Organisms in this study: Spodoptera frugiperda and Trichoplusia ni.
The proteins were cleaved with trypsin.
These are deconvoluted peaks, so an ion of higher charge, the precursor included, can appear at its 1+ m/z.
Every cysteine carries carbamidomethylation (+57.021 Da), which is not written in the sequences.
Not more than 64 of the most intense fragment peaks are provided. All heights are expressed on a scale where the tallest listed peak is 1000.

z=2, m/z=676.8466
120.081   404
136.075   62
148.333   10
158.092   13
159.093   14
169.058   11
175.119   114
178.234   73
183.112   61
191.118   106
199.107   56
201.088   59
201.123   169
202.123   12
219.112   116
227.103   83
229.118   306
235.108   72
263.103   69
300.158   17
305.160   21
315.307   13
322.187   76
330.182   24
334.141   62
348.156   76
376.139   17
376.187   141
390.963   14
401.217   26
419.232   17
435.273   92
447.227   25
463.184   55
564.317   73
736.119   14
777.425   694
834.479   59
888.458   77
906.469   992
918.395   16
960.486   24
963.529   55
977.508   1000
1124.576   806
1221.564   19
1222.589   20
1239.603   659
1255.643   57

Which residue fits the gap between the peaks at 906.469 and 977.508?
The match is alanine (A): gap 71.039, residue mass 71.037.

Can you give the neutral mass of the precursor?
Mass (neutral) 1351.679 Da, computed as (m/z − 1.00728) × 2.

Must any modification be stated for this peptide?
None.

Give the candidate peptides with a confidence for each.
IDFAEVNELFR (very strong)

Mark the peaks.
Imm-F at 120.08; y1-NH3 at 158.09; y1 at 175.12; internal FA-CO at 191.12; internal AE at 201.09; a2 at 201.12; internal FA at 219.11; b2 at 229.12; internal DF-CO at 235.11; internal DF at 263.10; internal AEV at 300.16; y2-NH3 at 305.16; y2 at 322.19; internal DFA at 334.14; internal FAE at 348.16; b3 at 376.19; a4 at 419.23; y3 at 435.27; b4 at 447.23; internal DFAE at 463.18; y4 at 564.32; y6 at 777.43; y7-H2O at 888.46; y7 at 906.47; y8-NH3 at 960.49; y8 at 977.51; y9 at 1124.58; y10 at 1239.60

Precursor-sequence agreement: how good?
Since the calculated m/z is 676.8459, the error works out to +1.1 ppm.

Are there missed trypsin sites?
No.

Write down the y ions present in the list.
y1, y2, y3, y4, y6, y7, y8, y9 and y10.